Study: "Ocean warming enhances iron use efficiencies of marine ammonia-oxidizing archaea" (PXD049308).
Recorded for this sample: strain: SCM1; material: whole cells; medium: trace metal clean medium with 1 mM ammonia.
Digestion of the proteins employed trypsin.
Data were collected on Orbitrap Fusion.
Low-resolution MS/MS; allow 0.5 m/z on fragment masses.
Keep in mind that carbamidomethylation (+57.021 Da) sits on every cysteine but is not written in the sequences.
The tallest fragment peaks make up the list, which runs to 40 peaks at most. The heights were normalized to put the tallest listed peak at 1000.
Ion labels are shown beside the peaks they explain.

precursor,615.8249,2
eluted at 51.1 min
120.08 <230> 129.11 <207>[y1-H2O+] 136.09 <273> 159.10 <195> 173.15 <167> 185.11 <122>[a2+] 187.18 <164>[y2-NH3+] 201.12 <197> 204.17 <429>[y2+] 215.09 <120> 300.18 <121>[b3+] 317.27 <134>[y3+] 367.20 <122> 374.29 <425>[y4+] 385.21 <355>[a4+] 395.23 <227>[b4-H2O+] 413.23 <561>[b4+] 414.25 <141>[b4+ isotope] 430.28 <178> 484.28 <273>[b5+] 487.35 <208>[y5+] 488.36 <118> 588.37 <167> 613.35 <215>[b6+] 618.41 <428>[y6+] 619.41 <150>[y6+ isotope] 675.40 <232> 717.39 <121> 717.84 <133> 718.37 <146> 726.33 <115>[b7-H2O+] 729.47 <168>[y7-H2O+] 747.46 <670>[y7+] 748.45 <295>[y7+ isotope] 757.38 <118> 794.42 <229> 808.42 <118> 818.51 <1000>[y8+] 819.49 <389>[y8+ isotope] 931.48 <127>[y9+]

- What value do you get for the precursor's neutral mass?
  It comes to 1229.635 Da, via (m/z − 1.00728) × 2.

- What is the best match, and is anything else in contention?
  (pyro)-QTSLAEMLGLGK
Probability correct: 0.99

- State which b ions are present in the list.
  b3, b4, b5 and b6.

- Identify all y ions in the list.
  y2, y3, y4, y5, y6, y7, y8 and y9.

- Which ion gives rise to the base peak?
  That peak, m/z 818.51, is y8+: the last 8 residues (AEMLGLGK), charge 1+.